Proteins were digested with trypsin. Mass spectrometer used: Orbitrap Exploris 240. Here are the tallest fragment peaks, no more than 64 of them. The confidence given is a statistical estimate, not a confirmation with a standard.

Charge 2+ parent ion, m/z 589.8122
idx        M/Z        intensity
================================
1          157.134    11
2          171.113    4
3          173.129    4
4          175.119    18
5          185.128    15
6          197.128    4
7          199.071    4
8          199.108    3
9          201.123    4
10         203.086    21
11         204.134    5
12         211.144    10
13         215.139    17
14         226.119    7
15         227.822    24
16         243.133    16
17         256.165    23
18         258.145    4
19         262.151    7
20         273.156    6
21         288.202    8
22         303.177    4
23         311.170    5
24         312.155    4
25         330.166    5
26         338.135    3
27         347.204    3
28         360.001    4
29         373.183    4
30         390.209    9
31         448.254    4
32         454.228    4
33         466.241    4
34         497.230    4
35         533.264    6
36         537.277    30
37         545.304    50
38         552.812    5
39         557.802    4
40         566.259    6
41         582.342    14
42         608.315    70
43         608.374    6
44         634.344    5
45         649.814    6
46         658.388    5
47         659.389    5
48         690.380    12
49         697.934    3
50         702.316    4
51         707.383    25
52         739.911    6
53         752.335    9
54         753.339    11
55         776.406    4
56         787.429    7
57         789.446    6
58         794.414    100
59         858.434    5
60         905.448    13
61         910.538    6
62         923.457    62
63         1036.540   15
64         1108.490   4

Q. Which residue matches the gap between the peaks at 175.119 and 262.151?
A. Gap: 87.032 | Match: serine (S) | Residue mass: 87.032

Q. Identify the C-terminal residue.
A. The residue is arginine (R).

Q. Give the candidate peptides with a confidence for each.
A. AALESVAFQSR, probability 0.99

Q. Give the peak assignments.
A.
175.119: y1
262.151: y2
390.209: y3
537.277: y4
608.315: y5
707.383: y6
794.414: y7
923.457: y8
1036.540: y9
256.165: b3
373.183: y3-NH3
776.406: y7-H2O
905.448: y8-H2O
454.228: b5-H2O
157.134: internal-AL-CO
171.113: internal-VA
185.128: internal-AL
215.139: internal-LE-CO
243.133: internal-LE
258.145: internal-SVA
312.155: internal-LES-H2O
330.166: internal-LES